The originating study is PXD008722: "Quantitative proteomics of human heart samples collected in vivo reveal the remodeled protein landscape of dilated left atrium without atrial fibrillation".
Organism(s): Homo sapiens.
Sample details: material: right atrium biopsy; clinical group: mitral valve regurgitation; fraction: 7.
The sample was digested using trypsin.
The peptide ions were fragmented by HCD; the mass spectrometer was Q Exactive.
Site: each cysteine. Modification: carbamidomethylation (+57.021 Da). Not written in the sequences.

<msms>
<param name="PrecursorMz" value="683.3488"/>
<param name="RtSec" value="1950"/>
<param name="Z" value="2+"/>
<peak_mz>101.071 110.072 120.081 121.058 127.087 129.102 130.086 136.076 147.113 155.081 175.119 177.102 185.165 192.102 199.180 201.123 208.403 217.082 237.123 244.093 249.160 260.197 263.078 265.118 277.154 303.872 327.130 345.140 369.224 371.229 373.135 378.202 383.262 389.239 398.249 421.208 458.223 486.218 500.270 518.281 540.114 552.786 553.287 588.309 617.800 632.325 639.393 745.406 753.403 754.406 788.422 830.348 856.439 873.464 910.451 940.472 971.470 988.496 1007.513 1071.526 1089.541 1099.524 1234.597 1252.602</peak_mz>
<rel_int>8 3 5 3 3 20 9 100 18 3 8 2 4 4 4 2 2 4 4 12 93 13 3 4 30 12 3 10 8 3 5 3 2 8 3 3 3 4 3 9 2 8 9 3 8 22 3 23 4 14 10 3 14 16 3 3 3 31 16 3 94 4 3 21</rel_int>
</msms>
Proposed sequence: IYTDQLNEEIK
Confidence in the match: 99%
PTMs: none
Elemental formula: C60H96N14O22
Error: +0.5 ppm
Share of listed intensity explained: 80%
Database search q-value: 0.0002
Taxon: Homo sapiens
Order not shown by the fragments: none
Assigned peaks:
136.076  Y immonium
1089.541  y9
249.160  a2
988.496  y8
277.154  b2
745.406  y6
632.325  y5
1252.602  y10
129.102  y1-18
147.113  y1
873.464  y7
856.439  y7-17
260.197  y2
244.093  DQ internal
345.140  TDQ internal
130.086  y1-17
518.281  y4
617.800  y10-18^2+
101.071  Q immonium
389.239  y3
373.135  NEE internal
237.123  YT-28 internal
217.082  TD internal
486.218  LNEE internal
265.118  YT internal
371.229  y3-18
458.223  TDQL internal
971.470  y8-17
1071.526  y9-18
1234.597  y10-18
327.130  TDQ-18 internal
378.202  b3
500.270  y4-18